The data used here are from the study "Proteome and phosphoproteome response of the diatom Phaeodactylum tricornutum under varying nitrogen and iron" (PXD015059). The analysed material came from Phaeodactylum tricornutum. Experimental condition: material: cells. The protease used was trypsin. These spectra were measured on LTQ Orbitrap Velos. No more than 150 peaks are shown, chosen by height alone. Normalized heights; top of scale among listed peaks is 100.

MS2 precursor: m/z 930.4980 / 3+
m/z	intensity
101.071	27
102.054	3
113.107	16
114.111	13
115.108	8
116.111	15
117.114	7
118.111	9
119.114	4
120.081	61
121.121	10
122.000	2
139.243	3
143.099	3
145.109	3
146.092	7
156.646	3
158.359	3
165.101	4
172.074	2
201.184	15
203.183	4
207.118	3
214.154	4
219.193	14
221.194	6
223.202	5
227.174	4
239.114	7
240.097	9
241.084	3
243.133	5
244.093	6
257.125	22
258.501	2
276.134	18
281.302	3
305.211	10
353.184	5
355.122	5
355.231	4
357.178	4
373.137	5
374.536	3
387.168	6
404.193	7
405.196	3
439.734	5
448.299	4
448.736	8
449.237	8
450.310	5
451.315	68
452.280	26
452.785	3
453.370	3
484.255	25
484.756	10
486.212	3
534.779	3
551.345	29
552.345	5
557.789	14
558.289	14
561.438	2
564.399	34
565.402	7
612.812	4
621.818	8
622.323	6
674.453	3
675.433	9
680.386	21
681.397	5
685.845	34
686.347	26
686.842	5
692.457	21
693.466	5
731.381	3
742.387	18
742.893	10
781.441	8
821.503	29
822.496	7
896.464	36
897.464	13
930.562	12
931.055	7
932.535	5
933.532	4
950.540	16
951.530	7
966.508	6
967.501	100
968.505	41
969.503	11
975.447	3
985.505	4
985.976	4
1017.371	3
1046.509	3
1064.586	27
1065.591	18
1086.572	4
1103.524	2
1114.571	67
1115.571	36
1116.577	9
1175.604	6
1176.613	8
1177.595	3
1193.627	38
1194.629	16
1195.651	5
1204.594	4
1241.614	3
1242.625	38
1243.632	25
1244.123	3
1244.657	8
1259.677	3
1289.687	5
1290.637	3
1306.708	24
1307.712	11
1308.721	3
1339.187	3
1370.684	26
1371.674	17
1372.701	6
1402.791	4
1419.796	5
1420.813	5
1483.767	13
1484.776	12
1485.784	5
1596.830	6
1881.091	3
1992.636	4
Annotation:
451.315	y1
564.399	y2
692.457	y3
821.503	y4
950.540	y5
1064.586	y6
1193.627	y7
1306.708	y8
1419.796	y9
452.280	b1
551.345	b2
680.386	b3
781.441	b4
896.464	b5
967.501	b6
1114.571	b7
1242.625	b8
1370.684	b9
1483.767	b10
675.433	y3-NH3
932.535	y5-H2O
1175.604	y7-H2O
1289.687	y8-NH3
1086.572	a7
227.174	int(LL)
243.133	int(LE)
244.093	int(EN)
257.125	int(QQ)
276.134	int(FQ)
355.122	int(ENE-H2O)
355.231	int(QLL)
357.178	int(LEN)
373.137	int(ENE)
404.193	int(FQQ)
101.071	immonium Q
102.054	immonium E
305.211	whole tag
113.107	reporter
114.111	reporter
115.108	reporter
116.111	reporter
117.114	reporter
118.111	reporter
119.114	reporter
121.121	reporter
405.196	int(FQQ)+i
552.345	b2+i
565.402	y2+i
693.466	y3+i
897.464	b5+i
933.532	y5-H2O+i
968.505	b6+i
969.503	b6+2i
1065.591	y6+i
1115.571	b7+i
1116.577	b7+2i
1176.613	y7-H2O+i
1194.629	y7+i
1243.632	b8+i
1307.712	y8+i
1308.721	y8+2i
1484.776	b10+i
1485.784	b10+2i
Peptide matches: {"[iTRAQ8plex]-FVETDAFQQLLENEEQLK[iTRAQ8plex]": "firm, 99%"}
PTMs: an iTRAQ 8-plex tag on the N-terminus and an iTRAQ 8-plex tag on K18
Matched intensity: 67%
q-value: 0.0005
Neutral mass: 2788.472 Da
Residues whose order the peaks leave open: none